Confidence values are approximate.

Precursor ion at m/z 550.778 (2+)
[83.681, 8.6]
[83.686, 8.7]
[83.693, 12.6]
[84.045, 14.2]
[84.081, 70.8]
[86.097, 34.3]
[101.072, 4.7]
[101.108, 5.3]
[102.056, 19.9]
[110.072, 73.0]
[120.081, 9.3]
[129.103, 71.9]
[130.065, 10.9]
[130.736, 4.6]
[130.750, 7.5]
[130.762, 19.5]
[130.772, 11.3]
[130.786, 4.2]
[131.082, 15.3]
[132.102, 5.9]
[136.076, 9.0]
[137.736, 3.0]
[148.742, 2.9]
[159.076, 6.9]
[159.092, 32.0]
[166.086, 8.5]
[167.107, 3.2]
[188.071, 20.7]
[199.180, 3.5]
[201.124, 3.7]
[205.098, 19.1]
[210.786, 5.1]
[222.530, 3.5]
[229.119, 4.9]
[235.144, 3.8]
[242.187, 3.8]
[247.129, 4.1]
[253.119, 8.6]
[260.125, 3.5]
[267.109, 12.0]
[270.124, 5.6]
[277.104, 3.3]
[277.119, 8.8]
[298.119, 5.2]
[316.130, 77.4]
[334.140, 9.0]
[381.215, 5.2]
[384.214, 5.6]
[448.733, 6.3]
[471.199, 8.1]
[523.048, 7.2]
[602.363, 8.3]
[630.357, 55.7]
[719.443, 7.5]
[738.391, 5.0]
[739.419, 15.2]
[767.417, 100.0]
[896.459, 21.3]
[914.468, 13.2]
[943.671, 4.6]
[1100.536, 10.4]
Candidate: SATRTLHEW - 99%
Monoisotopic mass: 1099.5411 Da
Share of listed intensity explained: 56%
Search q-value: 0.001
Organism: Homo sapiens
Neutral mass: 1099.541 Da
Assignments: 84.05 imm E-18 | 86.10 imm L/I | 102.06 imm E | 110.07 imm H | 131.08 a2 | 159.08 b2 | 159.09 imm W | 205.10 y1 | 260.13 b3 | 267.11 int HE | 316.13 y2-18 | 334.14 y2 | 384.21 b7^2 | 448.73 b8^2 | 471.20 y3 | 602.36 a6 | 630.36 b6 | 739.42 a7 | 767.42 b7 | 896.46 b8

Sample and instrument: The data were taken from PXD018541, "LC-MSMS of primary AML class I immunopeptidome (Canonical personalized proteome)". The sample was prepared from Homo sapiens. The study sought tumor-specific antigens for an anti-leukemia vaccine by deep profiling of MHC class I-presented peptides from primary acute myeloid leukemia samples of 19 patients. Immunopeptidomes were searched against personalized canonical proteomes derived from each patient's RNA sequencing. One patient sample was expanded as a xenograft tumor in immunodeficient mice. Experimental condition: material: leukemic blasts; clinical group: acute myeloid leukemia; extract: MHC class I peptides. Was there a digestion step? No, the peptides were measured without protease treatment. Data were collected on Q Exactive HF.